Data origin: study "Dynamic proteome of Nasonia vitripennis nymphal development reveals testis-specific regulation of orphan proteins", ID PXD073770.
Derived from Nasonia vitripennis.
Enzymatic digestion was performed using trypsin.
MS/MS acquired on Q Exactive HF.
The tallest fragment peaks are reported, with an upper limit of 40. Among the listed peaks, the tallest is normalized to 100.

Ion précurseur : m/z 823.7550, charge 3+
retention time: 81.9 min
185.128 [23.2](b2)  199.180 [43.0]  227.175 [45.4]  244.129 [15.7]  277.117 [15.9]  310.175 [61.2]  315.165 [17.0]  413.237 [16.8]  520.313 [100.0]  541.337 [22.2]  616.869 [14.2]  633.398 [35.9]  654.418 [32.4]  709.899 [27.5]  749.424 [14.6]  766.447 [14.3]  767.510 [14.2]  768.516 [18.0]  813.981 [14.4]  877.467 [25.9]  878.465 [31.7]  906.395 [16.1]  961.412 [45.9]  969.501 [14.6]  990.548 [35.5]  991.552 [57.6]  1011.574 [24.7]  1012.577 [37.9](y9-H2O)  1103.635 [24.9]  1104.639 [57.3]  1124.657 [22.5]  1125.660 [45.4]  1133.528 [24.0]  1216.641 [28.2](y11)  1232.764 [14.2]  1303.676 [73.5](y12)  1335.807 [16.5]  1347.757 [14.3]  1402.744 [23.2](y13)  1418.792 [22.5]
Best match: ALNSFLEEYVSGEEDIEVAVKK
P(correct): 60%
Competing matches: none found
Neutral mass: 2468.243 Da
Likely co-fragmented peptide: LLADKLLEDIPIYK (2+), giving 227.175 is b2, 310.175 is y2, 413.237 is b4, 520.313 is y4, 541.337 is b5, 633.398 is y5, 654.418 is b6, 877.467 is y7, 990.548 is y8, 1011.574 is b9, 1103.635 is y9, 1124.657 is b10